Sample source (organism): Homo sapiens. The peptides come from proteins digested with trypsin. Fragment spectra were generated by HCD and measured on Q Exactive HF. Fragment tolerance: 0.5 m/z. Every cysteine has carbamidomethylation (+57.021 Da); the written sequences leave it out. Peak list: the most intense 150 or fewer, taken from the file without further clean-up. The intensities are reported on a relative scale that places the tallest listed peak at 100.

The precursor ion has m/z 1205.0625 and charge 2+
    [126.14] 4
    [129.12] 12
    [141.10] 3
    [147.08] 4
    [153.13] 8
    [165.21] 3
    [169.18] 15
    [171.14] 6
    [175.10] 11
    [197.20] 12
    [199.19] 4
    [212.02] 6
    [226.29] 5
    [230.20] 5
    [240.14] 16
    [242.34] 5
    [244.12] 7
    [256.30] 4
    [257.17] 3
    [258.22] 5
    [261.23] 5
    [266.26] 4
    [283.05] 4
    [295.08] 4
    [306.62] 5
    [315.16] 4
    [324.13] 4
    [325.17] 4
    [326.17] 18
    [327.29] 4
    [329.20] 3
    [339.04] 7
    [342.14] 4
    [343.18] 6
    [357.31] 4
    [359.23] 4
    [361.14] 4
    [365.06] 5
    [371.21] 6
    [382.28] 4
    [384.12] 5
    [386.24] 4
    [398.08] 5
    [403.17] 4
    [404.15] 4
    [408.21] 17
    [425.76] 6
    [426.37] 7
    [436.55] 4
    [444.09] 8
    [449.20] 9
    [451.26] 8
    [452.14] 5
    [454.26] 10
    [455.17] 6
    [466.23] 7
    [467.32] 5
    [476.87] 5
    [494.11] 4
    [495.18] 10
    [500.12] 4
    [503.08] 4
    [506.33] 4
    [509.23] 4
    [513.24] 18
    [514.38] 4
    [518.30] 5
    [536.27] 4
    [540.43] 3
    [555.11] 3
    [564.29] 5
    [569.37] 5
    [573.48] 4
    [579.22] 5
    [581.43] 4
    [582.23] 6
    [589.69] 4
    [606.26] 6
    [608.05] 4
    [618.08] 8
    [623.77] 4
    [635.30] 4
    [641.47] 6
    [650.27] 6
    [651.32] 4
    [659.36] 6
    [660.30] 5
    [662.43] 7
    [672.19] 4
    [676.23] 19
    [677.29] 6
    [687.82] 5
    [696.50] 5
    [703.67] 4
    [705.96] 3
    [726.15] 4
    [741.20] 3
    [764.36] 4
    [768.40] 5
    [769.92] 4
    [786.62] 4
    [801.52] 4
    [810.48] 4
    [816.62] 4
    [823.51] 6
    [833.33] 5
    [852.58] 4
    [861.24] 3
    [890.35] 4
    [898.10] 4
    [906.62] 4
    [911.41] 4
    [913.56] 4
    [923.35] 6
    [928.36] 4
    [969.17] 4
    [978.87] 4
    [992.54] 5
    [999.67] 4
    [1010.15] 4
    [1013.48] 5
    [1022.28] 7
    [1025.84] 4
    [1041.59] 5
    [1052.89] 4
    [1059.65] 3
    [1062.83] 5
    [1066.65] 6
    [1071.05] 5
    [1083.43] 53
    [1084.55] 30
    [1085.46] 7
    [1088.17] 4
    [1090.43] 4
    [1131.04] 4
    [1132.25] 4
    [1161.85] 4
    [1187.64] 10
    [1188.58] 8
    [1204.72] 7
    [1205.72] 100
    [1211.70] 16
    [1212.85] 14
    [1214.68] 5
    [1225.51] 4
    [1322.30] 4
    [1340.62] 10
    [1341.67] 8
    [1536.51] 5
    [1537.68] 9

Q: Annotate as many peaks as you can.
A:
m/z 175.10: y1
m/z 466.23: y3
m/z 579.22: y4
m/z 676.23: y5
m/z 1083.43: y8
m/z 1211.70: y9
m/z 1340.62: y10
m/z 343.18: b4
m/z 444.09: b5
m/z 618.08: b7
m/z 326.17: b4-NH3
m/z 513.24: b6-H2O
m/z 141.10: a2
m/z 315.16: a4
m/z 503.08: a6
m/z 514.38: b6-H2O iso1
m/z 1084.55: y8 iso1
m/z 1212.85: y9 iso1
m/z 1341.67: y10 iso1

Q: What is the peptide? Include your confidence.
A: [-17.0265]-QGSSTSSSPAPVEKPYFPICMR, probability 0.99

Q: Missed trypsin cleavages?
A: No missed cleavages.